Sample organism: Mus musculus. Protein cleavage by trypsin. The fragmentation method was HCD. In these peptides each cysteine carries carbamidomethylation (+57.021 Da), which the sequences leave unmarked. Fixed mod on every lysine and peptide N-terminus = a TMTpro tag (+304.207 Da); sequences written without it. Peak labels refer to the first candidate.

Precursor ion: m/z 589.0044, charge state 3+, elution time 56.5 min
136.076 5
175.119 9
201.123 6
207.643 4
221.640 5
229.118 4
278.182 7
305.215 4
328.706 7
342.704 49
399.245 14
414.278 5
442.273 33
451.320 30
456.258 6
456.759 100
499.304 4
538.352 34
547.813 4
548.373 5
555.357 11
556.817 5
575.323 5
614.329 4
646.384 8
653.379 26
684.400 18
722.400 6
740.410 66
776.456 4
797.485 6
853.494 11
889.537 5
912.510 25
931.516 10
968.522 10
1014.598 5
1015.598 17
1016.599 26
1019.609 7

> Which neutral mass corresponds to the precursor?
The neutral mass is 1763.991 Da, from (m/z − 1.00728) × 3.

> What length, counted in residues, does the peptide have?
It contains 10 residues.

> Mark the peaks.
y1 451.32; y2 538.35; y3 653.38; y4 740.41; y5 853.49; y6 968.52; b1 442.27; b1++ 221.64; b2 555.36; b2++ 278.18; b3 684.40; b3++ 342.70; b4 797.49; b4++ 399.25; b5 912.51; b5++ 456.76; b7++ 556.82; b8++ 614.33; y4-H2O 722.40; b7-H2O++ 547.81; a1 414.28; int. IS 201.12; int. LD 229.12; cleaved tag 305.22

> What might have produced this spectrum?
* HLELDISDSK [very high, 99%]

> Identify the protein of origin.
NADPH--cytochrome P450 reductase (Por, P37040), residues 302 to 311.